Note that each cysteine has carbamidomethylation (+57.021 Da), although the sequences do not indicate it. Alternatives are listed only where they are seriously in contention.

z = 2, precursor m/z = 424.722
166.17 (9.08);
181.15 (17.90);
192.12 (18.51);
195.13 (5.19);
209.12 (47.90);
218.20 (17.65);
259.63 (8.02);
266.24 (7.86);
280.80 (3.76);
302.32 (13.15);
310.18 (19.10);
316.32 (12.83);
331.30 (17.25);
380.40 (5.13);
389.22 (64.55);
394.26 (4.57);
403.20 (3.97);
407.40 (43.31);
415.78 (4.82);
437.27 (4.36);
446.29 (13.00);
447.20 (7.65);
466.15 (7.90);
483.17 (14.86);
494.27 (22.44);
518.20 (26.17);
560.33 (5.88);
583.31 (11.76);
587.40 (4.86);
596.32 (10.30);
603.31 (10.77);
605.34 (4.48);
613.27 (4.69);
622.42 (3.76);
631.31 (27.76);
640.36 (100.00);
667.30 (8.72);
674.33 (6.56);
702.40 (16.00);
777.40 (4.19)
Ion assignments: 181.15 is a2 | 192.12 is b2-NH3 | 209.12 is b2 | 218.20 is y2 | 259.63 is b5^2 | 266.24 is b3 | 316.32 is b6^2 | 331.30 is y3 | 389.22 is y7^2 | 403.20 is b4 | 415.78 is p-H2O^2 | 446.29 is y4 | 518.20 is b5 | 583.31 is y5 | 603.31 is a6 | 613.27 is b6-H2O | 622.42 is y6-H2O | 631.31 is b6 | 640.36 is y6 | 674.33 is a7 | 702.40 is b7 | 777.40 is y7
ID: AHGHDLAK
Match probability: 0.99
Modified residues: none | Formula: C36H57N13O11 | Calculated mass: 847.4300 Da | Share of listed intensity explained: 70% | Bond coverage: 7 of 7 | Precursor neutral mass: 847.429 Da

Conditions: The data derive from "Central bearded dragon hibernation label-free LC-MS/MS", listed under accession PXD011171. Organism(s): Pogona vitticeps. Enzyme used for proteolysis: trypsin. The mass spectrometer was Orbitrap Fusion Lumos. MS2 resolution: low (0.5 m/z tolerance).